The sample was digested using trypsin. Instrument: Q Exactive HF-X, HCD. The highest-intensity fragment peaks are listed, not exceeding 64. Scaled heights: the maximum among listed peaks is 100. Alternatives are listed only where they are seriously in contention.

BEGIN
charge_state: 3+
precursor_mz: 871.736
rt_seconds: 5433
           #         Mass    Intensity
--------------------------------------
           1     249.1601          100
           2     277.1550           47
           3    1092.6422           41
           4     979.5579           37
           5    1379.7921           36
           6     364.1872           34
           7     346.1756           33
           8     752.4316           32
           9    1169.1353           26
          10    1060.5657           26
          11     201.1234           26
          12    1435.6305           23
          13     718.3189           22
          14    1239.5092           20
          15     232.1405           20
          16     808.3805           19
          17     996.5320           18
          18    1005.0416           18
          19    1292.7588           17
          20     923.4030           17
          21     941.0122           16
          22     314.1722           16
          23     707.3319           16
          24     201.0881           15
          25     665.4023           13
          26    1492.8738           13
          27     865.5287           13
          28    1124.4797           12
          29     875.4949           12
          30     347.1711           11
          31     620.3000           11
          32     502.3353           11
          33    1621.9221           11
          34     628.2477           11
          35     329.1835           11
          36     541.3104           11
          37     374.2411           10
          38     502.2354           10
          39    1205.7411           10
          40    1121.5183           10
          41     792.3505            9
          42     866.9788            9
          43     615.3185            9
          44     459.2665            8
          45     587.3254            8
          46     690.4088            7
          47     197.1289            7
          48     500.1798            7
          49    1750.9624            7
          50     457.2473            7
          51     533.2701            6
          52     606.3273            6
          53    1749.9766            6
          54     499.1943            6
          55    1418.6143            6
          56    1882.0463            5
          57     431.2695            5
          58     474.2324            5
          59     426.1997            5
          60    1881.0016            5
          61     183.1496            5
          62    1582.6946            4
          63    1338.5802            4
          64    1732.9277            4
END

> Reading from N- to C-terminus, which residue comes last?
The residue is arginine (R).

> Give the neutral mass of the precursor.
Computed: 2612.186 Da. Method: (m/z − 1.00728) × 3.

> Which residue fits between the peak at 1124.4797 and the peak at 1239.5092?
Peak-to-peak difference 115.0295; matches aspartate (D), residue mass 115.0269.

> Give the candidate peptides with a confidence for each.
AELMGISTDIFPVDNSDTSSSVDGR (prob. 99%)

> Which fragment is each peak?
232.1405 (y2) | 347.1711 (y3) | 533.2701 (y5) | 620.3000 (y6) | 707.3319 (y7) | 808.3805 (y8) | 923.4030 (y9) | 1124.4797 (y11) | 1239.5092 (y12) | 1338.5802 (y13) | 1435.6305 (y14) | 718.3189 (y14++) | 1582.6946 (y15) | 201.0881 (b2) | 314.1722 (b3) | 502.2354 (b5) | 615.3185 (b6) | 1418.6143 (y14-NH3) | 587.3254 (a6) | 426.1997 (internal PVDN)